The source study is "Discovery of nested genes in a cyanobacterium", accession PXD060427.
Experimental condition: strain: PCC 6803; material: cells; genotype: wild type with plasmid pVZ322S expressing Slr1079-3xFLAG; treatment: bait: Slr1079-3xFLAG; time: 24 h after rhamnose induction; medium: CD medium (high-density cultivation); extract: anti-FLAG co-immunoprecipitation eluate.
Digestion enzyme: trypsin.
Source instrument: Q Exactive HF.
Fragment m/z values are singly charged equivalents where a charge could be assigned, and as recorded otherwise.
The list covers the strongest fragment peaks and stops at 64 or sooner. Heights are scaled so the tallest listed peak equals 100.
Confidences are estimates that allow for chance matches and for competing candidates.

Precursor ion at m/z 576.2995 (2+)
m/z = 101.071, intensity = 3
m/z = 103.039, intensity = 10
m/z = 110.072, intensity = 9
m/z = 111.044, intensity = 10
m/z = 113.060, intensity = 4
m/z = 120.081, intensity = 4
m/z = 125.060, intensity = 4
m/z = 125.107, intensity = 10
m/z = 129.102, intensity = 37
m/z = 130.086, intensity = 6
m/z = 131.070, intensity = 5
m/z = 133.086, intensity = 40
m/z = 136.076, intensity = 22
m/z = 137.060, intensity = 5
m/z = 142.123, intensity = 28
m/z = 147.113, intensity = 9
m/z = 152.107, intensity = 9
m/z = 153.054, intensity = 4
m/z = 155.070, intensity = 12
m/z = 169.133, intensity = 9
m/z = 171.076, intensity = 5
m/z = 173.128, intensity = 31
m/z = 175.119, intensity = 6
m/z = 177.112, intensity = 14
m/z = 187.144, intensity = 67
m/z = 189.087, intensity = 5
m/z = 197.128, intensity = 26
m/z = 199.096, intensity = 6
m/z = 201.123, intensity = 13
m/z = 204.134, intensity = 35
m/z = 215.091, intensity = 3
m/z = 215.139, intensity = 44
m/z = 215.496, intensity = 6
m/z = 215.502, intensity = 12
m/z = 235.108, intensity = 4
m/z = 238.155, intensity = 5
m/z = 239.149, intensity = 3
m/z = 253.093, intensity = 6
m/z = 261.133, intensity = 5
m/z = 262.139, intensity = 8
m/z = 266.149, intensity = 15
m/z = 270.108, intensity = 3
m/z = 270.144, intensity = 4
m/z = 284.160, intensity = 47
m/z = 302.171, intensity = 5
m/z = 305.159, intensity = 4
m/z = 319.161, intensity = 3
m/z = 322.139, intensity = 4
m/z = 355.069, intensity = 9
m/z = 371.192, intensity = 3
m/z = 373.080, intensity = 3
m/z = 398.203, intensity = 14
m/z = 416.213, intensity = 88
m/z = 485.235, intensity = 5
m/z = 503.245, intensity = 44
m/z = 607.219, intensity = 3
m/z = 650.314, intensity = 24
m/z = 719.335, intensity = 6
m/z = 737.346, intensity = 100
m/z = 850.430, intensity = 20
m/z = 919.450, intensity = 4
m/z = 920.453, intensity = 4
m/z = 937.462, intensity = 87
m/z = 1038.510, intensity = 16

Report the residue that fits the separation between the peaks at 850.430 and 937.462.
The gap amounts to 87.032; the matching residue is serine (S) at residue mass 87.032.

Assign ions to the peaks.
y1 +K at 147.113, y2 +G at 204.134, y3 +D at 319.161, y4 +P at 416.213, y5 +S at 503.245, y6 +F at 650.314, y7 +S at 737.346, y8 +L at 850.430, y9 +S at 937.462, y10 +T at 1038.510, b2 +LT at 215.139, b3 +S at 302.171, y1-H2O at 129.102, y1-NH3 at 130.086, y4-H2O at 398.203, y5-H2O at 485.235, y7-H2O at 719.335, y9-H2O at 919.450, b2-H2O at 197.128, b3-H2O at 284.160, a2 at 187.144, internal TS-H2O at 171.076, internal SL-CO at 173.128, internal TS at 189.087, internal SL at 201.123, internal SF at 235.108, internal PDG at 270.108, internal SFS at 322.139, Imm-F at 120.081, y9-H2O isotope at 920.453

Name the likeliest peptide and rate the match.
LTSLSFSPDGK, very strong, 99%

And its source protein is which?
WD repeat-containing protein slr1409 (slr1409, P73594), residues 298 to 308.

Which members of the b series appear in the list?
b2 and b3.

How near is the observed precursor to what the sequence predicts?
Theoretical m/z = 576.3008, thus error = -2.2 ppm.

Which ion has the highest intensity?
The peak at m/z 737.346 comes from y7, that is, the last 7 residues (SFSPDGK), charge 1+.